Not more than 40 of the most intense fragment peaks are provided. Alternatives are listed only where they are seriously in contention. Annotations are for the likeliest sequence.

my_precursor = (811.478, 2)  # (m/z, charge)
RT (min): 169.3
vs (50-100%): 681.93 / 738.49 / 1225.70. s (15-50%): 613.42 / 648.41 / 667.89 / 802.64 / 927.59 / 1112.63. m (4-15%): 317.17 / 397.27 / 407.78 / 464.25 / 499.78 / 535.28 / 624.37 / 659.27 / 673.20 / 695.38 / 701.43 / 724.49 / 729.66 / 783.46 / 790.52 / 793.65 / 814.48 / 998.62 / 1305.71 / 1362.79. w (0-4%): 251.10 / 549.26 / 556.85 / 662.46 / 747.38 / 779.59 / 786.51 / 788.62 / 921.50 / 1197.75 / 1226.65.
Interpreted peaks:
397.27: y3 +HLQ
624.37: y5 +NL
695.38: y6 +A
921.50: y8 +LI
1305.71: y12
317.17: b1 +[+229.1629]-S
701.43: b5
814.48: b6 +L
927.59: b7 +I
998.62: b8 +A
1112.63: b9 +N
1225.70: b10 +L
1362.79: b11 +H
681.93: b11^2
738.49: b12^2 +L
790.52: y7-H2O
786.51: a6
1197.75: a10
802.64: precursor-H2O^2
1226.65: b10 M+1
Suggested sequence: [+229.1629]-SPSSLLIANLHLQ - confident
Modifications: a TMT 6/10/11-plex tag on the N-terminus | Share of listed intensity explained: 70% | Backbone bonds with an ion: 9 of 12 | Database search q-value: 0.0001 | Protein match: Protein FAM91A1 (FAM91A1, Q658Y4) | Neutral mass: 1620.941 Da | Residues the ladder does not order: P2-L5

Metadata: The sample is from Homo sapiens. Recorded for this sample: run type: fraction series; strain: Jurkat; material: cells; health: T-cell acute lymphoblastic leukemia cell line; time: 4 hours; tmt channels: vehicle (DMSO) x3, ALV1 1 µM, ALV2 1 µM; fraction: 3. The peptides result from digestion with trypsin. The peptide ions were fragmented by CID; the mass spectrometer was Orbitrap Fusion Lumos. The fragment scans are low resolution (about ±0.5 m/z).